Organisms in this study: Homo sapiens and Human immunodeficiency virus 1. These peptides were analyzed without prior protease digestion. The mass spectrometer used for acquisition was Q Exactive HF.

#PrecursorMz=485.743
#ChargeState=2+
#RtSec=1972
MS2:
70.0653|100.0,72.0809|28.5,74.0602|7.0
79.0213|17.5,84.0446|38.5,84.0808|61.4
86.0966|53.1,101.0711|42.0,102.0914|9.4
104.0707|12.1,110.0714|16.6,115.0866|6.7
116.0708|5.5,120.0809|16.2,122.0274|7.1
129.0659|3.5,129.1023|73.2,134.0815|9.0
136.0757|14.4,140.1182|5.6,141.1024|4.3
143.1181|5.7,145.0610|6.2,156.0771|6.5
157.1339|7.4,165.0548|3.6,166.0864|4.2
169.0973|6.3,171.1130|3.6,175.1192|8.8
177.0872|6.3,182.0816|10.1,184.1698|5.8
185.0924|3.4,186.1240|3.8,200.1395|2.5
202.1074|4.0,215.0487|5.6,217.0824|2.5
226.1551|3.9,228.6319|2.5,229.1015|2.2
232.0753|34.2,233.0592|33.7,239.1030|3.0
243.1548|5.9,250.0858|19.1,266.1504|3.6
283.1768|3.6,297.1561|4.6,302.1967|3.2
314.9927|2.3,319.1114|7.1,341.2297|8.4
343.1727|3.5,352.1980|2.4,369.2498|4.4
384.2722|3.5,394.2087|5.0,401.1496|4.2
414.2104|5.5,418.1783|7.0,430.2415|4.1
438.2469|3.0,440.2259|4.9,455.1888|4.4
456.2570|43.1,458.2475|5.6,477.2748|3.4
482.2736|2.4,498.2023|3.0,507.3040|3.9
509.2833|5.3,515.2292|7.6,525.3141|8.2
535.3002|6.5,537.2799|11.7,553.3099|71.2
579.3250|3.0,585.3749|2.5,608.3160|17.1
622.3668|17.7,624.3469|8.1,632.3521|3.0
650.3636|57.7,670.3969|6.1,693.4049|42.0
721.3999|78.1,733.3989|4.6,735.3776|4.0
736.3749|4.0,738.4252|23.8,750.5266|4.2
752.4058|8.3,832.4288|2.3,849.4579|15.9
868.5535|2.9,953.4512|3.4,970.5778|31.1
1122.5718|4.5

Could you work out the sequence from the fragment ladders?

The precursor appears at m/z 485.743 with charge 2+; its neutral mass is 969.471 Da.

Take water plus a proton (19.018) as the start and read the y series from the C-terminus:
y1 122.0274: +103.0096 = C
y2 250.0858: +128.0584 = Q
y4 418.1783: +168.0925 = a gap (could be A + P, in either order)
y5 515.2292: +97.0509 = P
The gap from the last y ion to the whole peptide (MH+) is 455.25, which corresponds to a gap (residues unknown)

b series, read from the N-terminus, beginning at a proton (1.007):
b(n) 341.2297: +340.2224 = a gap (residues unknown)
b(n) 456.2570: +115.0273 = D
b(n) 553.3099: +97.0529 = P
b(n) 650.3636: +97.0537 = P
b(n) 721.3999: +71.0363 = A
b(n) 849.4579: +128.0580 = Q
Subtract the last b ion from the whole peptide (MH+, less water): 103.01 = C

Together the steps give [340.2224]DPPAQC, with each open stretch written as its mass.

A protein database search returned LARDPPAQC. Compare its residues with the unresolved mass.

LAR accounts for the 340.2224 gap (calc. 340.222).
The whole peptide comes to 969.470 Da, against 969.471 measured.

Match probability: 0.99
Peaks accounted for: y1 (122.0274), y2 (250.0858), y4 (418.1783), y5 (515.2292), b3 (341.2297), b4 (456.2570), b4++ (228.6319), b5 (553.3099), b6 (650.3636), b7 (721.3999), b8 (849.4579), y2-H2O (232.0753), y2-NH3 (233.0592), y4-NH3 (401.1496), y5-NH3 (498.2023), b4-H2O (438.2469), b5-H2O (535.3002), b6-H2O (632.3521), b7-H2O++ (352.1980), b8-NH3 (832.4288), a2 (157.1339), a5 (525.3141), a6 (622.3668), a7 (693.4049), internal PA-CO (141.1024), internal PA (169.0973), internal PPA (266.1504), internal PAQ (297.1561), internal ARD (343.1727), internal PPAQ (394.2087), internal ARDP (440.2259), Imm-P (70.0653), Imm-Q-NH3 (84.0446), Imm-L/I (86.0966), Imm-Q (101.0711)